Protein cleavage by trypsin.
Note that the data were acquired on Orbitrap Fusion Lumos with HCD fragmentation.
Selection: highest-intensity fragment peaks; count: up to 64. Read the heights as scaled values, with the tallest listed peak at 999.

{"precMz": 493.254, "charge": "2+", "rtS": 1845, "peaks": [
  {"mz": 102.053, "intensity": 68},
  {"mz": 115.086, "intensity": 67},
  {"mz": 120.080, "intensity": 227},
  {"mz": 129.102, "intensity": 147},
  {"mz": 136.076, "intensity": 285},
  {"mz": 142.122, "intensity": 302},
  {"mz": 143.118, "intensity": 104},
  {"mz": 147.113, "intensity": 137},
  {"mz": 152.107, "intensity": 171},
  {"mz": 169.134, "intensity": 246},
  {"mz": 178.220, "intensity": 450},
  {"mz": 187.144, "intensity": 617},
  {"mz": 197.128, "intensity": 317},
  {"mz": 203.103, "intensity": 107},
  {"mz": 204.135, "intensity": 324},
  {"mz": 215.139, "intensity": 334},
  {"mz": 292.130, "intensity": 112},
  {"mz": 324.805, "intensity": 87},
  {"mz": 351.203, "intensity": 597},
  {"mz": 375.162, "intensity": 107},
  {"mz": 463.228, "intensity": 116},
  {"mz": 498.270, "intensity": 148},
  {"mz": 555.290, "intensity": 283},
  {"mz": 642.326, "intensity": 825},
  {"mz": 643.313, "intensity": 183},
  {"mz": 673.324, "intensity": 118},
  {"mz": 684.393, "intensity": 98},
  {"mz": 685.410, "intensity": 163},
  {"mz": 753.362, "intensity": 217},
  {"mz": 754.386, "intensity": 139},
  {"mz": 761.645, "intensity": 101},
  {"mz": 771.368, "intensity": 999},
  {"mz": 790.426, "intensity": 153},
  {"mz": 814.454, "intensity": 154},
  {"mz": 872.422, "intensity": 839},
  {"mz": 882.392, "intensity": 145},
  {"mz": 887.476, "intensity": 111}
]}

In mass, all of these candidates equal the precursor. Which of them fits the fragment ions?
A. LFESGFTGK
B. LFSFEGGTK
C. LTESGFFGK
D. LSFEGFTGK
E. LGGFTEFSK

C: LTESGFFGK. Matched b and y ion counts: 3 for A, 2 for B, 9 for C, 3 for D and 2 for E.

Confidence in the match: 0.99
Matched peaks: 120.080 = imm F, 129.102 = y(1)-H2O, 147.113 = y(1), 187.144 = a(2), 197.128 = b(2)-H2O, 204.135 = y(2), 215.139 = b(2), 292.130 = SGF internal, 351.203 = y(3), 498.270 = y(4), 555.290 = y(5), 642.326 = y(6), 753.362 = y(7)-H2O, 771.368 = y(7), 872.422 = y(8)